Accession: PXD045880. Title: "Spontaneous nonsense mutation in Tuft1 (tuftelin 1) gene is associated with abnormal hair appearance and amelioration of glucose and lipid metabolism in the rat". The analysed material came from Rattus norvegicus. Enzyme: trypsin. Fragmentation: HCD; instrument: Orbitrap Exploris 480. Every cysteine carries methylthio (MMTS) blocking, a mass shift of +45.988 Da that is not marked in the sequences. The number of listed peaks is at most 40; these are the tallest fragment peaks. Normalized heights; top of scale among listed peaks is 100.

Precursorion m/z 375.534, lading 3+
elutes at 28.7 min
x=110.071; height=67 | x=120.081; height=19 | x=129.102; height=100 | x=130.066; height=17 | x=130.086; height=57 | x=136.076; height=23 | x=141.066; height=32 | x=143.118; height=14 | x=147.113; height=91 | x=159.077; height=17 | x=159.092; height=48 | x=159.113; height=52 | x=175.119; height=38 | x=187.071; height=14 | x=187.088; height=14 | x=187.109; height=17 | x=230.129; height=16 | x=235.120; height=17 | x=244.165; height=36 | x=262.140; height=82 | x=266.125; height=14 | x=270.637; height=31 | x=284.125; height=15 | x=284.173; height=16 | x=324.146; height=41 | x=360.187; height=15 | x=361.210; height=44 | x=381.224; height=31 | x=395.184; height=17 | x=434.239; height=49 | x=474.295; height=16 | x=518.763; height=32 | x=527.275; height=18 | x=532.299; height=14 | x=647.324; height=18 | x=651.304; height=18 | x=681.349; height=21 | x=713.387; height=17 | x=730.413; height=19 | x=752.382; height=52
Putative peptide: AWHQQLVDK
Match confidence: high, 99%
Modifications: none
Elemental formula: C51H77N15O14
Share of listed intensity explained: 59%
Taxon: Rattus norvegicus
Precursor neutral mass: 1123.580 Da
Identified fragments: 129.10 [y1-H2O], 147.11 [y1], 262.14 [y2], 110.07 [imm. H], 130.09 [y1-NH3], 434.24 [y7 2+], 159.09 [imm. W], 361.21 [y3], 324.15 [int(WH)], 518.76 [y8-NH3 2+], 730.41 [y6], 651.30 [b5], 527.28 [y8 2+], 713.39 [y6-NH3], 395.18 [b3], 474.30 [y4], 230.13 [a2], 266.13 [int(HQ)]